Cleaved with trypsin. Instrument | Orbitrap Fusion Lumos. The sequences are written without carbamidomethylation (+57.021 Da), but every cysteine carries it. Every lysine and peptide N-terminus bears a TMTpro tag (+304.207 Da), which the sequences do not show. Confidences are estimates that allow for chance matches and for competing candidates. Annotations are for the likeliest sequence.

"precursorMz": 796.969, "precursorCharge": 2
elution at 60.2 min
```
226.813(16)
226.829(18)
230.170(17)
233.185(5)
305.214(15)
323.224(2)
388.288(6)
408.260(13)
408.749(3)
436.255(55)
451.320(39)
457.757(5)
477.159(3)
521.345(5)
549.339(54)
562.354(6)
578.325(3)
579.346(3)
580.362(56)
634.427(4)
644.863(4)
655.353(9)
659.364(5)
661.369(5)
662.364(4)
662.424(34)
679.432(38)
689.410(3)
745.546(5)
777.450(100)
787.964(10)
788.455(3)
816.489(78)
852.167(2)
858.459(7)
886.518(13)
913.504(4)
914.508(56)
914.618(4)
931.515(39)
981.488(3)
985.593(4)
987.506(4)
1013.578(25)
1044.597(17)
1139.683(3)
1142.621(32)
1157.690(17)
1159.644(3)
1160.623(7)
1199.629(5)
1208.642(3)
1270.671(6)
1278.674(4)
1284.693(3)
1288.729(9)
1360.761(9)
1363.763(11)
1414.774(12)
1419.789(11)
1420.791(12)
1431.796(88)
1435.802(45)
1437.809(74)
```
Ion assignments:
mz,ion
305.214,whole tag
408.260,a1
408.749,y4++
436.255,b1
451.320,y1
457.757,b5++
521.345,a2
549.339,b2
562.354,y2-H2O
579.346,y7++
580.362,y2
634.427,a3
662.424,b3
679.432,y3
777.450,b4
787.964,parent-H2O++
788.455,parent-NH3++
816.489,y4
886.518,a5
913.504,y5-H2O
914.508,b5
931.515,y5
1013.578,b6
1044.597,y6
1139.683,y7-H2O
1142.621,b7
1157.690,y7
What it could be:
#1 MLIDHVEK (99%)
Molecular formula: C59[13C]14H123N13[15N]4O19S
Measured neutral mass: 1591.923 Da